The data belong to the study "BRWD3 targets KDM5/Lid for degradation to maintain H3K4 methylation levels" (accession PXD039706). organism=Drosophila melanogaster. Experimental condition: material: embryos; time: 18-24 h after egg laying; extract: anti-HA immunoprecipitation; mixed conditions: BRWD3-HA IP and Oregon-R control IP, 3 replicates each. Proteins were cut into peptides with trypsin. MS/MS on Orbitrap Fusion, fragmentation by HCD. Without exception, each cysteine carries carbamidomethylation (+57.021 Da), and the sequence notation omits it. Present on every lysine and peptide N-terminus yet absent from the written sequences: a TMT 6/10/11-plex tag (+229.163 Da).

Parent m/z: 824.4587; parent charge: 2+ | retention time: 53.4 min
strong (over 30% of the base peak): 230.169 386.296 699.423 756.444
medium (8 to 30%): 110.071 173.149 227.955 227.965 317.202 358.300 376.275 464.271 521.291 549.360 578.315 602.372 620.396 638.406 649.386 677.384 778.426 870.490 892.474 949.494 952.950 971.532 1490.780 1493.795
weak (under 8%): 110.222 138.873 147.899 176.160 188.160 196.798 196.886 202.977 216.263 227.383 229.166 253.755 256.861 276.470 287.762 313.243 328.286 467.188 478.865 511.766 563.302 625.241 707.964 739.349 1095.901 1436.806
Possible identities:
1) SFGGVTNGPPEK (0.99)
Modified residues: only the fixed ones; Theoretical neutral mass: 1646.9034 Da; Precursor error: -0.3 ppm; Backbone bonds with an ion: 10 of 11; Order not shown by the fragments: P10-E11
Peak assignments:
cleaved tag	230.17
b1	317.20
y1	376.28
b2	464.27
b3	521.29
b4	578.32
y3	602.37
a5	649.39
b5	677.38
y4	699.42
y5	756.44
b6	778.43
y6	870.49
b7	892.47
b8	949.49
y7	971.53